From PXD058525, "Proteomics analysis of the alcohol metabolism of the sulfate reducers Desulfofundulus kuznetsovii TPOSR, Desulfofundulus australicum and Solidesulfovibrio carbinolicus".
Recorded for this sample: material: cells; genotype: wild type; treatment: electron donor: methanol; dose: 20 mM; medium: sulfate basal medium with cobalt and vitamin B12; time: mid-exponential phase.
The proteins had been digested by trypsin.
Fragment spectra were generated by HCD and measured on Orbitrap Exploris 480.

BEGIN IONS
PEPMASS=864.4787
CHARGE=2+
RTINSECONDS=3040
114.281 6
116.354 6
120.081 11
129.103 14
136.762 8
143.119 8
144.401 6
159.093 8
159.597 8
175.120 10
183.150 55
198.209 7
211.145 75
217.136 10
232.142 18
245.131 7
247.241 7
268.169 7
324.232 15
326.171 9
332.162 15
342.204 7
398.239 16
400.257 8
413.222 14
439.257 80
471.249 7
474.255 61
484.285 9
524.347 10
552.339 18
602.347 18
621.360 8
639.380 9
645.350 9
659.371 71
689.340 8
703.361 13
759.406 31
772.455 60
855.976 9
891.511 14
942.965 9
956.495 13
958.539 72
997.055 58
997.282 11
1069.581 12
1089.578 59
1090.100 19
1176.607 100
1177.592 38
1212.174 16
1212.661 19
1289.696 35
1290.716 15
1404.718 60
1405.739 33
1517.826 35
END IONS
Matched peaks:
175.120  y1
474.255  y4
602.347  y5
659.371  y6
772.455  y7
958.539  y8
1089.578  y9
1176.607  y10
1289.696  y11
645.350  y11 2+
1404.718  y12
759.406  y13 2+
211.145  b2
324.232  b3
439.257  b4
552.339  b5
639.380  b6
956.495  b8
1069.581  b9
621.360  b6-H2O
183.150  a2
524.347  a5
342.204  int LID
159.093  imm W
Top candidate: PLIDLSMWLGKPMAR
Certainty: 99%
Error: +9.6 ppm | Intensity explained: 64% | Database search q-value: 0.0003 | Protein: Chemotaxis protein CheV (C3Y92_00410, A0A4P6HHG0) | Termini: one end was not made by the enzyme | Residues the ladder does not order: P1-L2, P12-A14